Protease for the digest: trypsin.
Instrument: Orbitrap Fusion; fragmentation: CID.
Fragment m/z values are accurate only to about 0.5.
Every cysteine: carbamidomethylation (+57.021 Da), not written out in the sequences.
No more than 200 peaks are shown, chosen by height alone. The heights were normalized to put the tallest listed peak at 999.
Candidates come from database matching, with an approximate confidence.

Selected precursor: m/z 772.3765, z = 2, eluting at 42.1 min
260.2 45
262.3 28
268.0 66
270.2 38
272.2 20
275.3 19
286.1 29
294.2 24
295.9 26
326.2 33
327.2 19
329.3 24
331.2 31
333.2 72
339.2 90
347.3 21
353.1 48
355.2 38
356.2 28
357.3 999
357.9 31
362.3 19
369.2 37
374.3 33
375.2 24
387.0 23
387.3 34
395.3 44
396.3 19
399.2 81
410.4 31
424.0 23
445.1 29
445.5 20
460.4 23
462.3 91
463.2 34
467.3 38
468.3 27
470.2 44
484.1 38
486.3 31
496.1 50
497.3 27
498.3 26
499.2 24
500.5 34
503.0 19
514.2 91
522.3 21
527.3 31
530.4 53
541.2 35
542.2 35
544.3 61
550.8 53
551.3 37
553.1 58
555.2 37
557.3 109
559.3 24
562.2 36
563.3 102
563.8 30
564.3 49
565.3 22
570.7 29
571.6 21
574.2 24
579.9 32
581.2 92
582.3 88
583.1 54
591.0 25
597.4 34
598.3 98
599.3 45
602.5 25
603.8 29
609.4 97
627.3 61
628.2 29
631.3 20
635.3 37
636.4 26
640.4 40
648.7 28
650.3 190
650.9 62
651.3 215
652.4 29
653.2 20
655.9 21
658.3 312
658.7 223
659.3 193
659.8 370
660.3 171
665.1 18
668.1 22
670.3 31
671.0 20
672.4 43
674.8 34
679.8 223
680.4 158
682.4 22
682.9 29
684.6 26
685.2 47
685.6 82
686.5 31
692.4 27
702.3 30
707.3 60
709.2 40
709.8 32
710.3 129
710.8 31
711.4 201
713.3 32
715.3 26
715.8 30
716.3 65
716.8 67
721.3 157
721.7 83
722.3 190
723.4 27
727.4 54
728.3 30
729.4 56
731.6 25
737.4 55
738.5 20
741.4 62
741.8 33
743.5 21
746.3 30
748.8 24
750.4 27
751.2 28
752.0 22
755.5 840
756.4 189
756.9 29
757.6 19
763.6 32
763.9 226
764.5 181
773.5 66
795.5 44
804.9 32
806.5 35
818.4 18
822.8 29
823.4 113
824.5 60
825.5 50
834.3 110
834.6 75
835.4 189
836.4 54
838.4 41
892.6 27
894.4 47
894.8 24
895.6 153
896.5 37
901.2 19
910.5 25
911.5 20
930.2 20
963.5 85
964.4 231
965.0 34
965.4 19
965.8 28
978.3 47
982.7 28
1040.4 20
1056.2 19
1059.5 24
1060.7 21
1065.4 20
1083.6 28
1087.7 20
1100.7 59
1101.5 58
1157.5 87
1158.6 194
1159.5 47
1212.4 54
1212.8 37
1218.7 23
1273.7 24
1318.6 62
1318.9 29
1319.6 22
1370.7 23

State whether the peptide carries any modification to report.
None.

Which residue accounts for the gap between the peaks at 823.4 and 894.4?
Gap: 71.0 | Match: alanine (A) | Residue mass: 71.0

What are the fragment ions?
y3 +ASR	333.2
y4 +E	462.3
y6 +ST	650.3
y7 +A	721.3
y8 +L	834.3
y9 +E	963.5
y11 +GH	1157.5
y12²⁺ +C	659.8
b5	581.2
b6 +E	710.3
b7 +L	823.4
b8 +A	894.4
b3-H2O	369.2
y5 or b5-H2O	563.3
y4 M+1	463.2
b7 M+1	824.5

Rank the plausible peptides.
LLCGHELASTEASR
P(correct): 99%
Close rivals: none found

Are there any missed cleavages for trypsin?
No missed cleavages.